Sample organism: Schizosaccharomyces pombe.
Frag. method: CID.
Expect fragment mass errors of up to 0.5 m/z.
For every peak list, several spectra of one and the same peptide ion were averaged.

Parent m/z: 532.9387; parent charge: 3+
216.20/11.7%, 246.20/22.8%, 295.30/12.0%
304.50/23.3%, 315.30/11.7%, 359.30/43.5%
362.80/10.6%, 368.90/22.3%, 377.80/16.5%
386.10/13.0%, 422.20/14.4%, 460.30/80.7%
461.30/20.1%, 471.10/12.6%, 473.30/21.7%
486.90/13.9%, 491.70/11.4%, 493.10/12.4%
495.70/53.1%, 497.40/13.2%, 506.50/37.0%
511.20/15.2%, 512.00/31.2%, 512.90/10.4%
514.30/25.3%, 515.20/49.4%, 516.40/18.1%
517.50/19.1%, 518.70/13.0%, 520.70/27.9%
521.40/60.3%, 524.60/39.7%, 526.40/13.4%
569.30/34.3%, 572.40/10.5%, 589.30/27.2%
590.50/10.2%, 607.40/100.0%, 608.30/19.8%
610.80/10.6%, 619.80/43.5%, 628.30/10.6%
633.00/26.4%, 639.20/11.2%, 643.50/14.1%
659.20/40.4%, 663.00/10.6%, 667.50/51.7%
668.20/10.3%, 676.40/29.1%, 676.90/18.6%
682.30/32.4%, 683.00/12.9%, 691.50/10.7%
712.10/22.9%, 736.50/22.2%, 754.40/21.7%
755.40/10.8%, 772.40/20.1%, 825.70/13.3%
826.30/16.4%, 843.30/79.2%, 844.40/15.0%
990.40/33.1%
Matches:
- TNVNVDEAFFTLAR [99%]
Mods: none
Formula: C71H109N19O23
Monoisotopic mass: 1595.7944 Da
Intensity explained: 50%
Bond coverage: 9 of 13
From protein: GTP-binding protein ypt2 (ypt2, P17609)
Species: Schizosaccharomyces pombe
Fragment annotation:
| m/z | ion |
|---|---|
| 246.20 | y2 |
| 359.30 | y3 |
| 460.30 | y4 |
| 607.40 | y5 |
| 754.40 | y6 |
| 691.50 | y12++ |
| 216.20 | b2 |
| 315.30 | b3 |
| 772.40 | b7 |
| 843.30 | b8 |
| 422.20 | b8++ |
| 990.40 | b9 |
| 495.70 | b9++ |
| 569.30 | b10++ |
| 619.80 | b11++ |
| 676.40 | b12++ |
| 712.10 | b13++ |
| 486.90 | b9-H2O++ |
| 610.80 | b11-H2O++ |
| 667.50 | b12-H2O++ |
| 377.80 | b7-H2O++ or y6++ |
| 461.30 | y4 isotope |
| 608.30 | y5 isotope |
| 755.40 | y6 isotope |
| 844.40 | b8 isotope |